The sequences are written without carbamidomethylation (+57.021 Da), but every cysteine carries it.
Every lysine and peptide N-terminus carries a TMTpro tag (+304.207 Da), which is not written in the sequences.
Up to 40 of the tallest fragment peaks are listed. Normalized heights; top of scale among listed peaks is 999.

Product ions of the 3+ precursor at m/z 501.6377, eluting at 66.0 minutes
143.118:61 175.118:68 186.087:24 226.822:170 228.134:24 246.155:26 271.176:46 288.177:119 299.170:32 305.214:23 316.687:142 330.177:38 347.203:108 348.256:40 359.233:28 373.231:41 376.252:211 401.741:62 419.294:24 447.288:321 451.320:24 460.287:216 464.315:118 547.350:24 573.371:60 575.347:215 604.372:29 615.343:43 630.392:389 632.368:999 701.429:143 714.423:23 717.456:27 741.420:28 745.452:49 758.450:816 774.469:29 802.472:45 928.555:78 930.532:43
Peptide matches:
* AAQGIGAGLLTAR (prob. 99%)
Formula: C59[13C]7H116N18[15N]2O19
Error: +0.8 ppm
Share of listed intensity explained: 83%
Bond coverage: 12 of 12
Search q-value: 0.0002
Neutral mass: 1501.891 Da
Assigned peaks: [(632.368, "b4"), (758.450, "y8"), (630.392, "y6"), (447.288, "b2"), (460.287, "y4"), (575.347, "b3"), (376.252, "b1"), (701.429, "y7"), (347.203, "y3"), (928.555, "y10"), (175.118, "y1"), (573.371, "y5"), (745.452, "b5"), (802.472, "b6"), (615.343, "b4-NH3"), (930.532, "b8"), (348.256, "a1"), (330.177, "y3-NH3"), (299.170, "int QGI"), (604.372, "a4"), (741.420, "y8-NH3"), (717.456, "a5"), (246.155, "y2"), (419.294, "a2"), (228.134, "int GIG"), (186.087, "int QG"), (547.350, "a3"), (305.214, "whole tag")]

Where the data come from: Digestion enzyme: trypsin. The mass spectrometer used for acquisition was Orbitrap Fusion Lumos.